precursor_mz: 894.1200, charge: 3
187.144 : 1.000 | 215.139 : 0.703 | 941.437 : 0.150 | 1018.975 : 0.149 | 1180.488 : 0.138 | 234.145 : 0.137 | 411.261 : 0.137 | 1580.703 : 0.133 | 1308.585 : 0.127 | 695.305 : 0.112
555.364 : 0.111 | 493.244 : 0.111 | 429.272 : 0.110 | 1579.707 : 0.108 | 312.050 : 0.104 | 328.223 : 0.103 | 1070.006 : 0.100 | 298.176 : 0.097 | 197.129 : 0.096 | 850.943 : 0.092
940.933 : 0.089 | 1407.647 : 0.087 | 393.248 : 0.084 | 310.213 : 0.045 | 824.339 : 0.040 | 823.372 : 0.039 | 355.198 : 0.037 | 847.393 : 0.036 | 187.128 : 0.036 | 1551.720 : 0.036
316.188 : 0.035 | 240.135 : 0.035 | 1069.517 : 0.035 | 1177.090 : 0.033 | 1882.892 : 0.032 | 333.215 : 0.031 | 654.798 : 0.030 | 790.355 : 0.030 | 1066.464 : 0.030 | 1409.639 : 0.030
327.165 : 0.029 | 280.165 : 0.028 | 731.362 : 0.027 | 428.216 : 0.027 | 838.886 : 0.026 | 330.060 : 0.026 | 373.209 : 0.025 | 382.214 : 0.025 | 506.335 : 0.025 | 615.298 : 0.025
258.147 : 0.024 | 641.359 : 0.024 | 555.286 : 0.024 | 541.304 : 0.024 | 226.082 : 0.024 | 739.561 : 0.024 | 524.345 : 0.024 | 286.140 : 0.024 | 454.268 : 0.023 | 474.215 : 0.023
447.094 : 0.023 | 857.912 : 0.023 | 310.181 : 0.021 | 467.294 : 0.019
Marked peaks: 234.145: y2; 333.215: y3; 493.244: y4; 695.305: y6; 824.339: y7; 1066.464: y9; 1180.488: y10; 1308.585: y11; 654.798: y11^2; 1407.647: y12; 1579.707: y14; 790.355: y14^2; 940.933: y17^2; 1018.975: y19^2; 1069.517: y20^2; 215.139: b2; 328.223: b3; 429.272: b4; 316.188: y3-NH3; 197.129: b2-H2O; 310.213: b3-H2O; 411.261: b4-H2O; 524.345: b5-H2O; 187.144: a2; 240.135: internal TGV-H2O; 258.147: internal TGV; 286.140: internal LGD; 373.209: internal TLTG; 941.437: y17^2 isotope; 1580.703: y14 isotope
ID: TILTLTGVSTLGDVKNNQESDC(+57.02)VSK picked at isotope +1 (probable)
PTMs: carbamidomethylation on C22
Molecular formula: C111H191N31O43S
Matched intensity: 74%
Cleavages seen: 16 of 24
Protein: Glycerol-3-phosphate phosphatase (PGP, A6NDG6)
Position in protein: 276-300
Organism: Homo sapiens
Neutral mass: 2679.338 Da (M+1 peak)

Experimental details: The sample is from Homo sapiens. Experimental condition: material: lung tissue; clinical group: lung squamous cell carcinoma tumor; method: label-free LC-MS/MS, Q Exactive, basic reversed-phase fractionation; fraction: bRPLC fraction 05. Proteins were subjected to digestion with trypsin. For these spectra the fragmentation method was HCD.